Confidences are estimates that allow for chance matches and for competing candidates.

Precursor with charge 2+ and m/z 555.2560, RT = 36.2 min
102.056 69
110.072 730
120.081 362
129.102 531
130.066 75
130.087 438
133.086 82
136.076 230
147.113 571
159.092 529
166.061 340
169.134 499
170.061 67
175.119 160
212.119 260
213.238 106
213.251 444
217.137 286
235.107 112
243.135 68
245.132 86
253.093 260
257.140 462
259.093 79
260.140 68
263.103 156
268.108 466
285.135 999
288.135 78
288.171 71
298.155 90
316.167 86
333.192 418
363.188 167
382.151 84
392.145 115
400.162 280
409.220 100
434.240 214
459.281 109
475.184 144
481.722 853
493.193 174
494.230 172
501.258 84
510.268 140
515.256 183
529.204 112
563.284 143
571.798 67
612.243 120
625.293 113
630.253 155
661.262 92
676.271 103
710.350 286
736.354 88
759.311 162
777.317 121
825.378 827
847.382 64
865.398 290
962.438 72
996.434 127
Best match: FHDFETWK
Reliability: 0.99
Mods: none; Chemical formula: C54H68N12O14; Calculated mass: 1108.4978 Da; Bond coverage: 7 of 7; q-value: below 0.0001; Neutral mass: 1108.497 Da
Annotated peaks: [(102.056, "imm(E)"), (110.072, "imm(H)"), (120.081, "imm(F)"), (129.102, "y1-H2O"), (130.087, "y1-NH3"), (147.113, "y1"), (159.092, "imm(W)"), (235.107, "int. DF-CO"), (253.093, "int. HD"), (257.140, "a2"), (260.140, "int. TW-CO"), (263.103, "int. DF"), (285.135, "b2"), (288.135, "int. TW"), (316.167, "y2-NH3"), (333.192, "y2"), (382.151, "b3-H2O"), (392.145, "int. DFE"), (400.162, "b3"), (434.240, "y3"), (481.722, "y7 2+"), (493.193, "int. DFET"), (529.204, "int. HDFE"), (563.284, "y4"), (676.271, "b5"), (710.350, "y5"), (759.311, "b6-H2O"), (777.317, "b6"), (825.378, "y6"), (962.438, "y7")]

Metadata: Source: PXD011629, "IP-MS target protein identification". Conditions of this sample: material: SDS-PAGE gel band of immunoprecipitate; treatment: immunoprecipitation with monoclonal antibody; extract: antibody pull-down, in-gel digest. The proteins underwent trypsin digestion. The fragmentation method was HCD.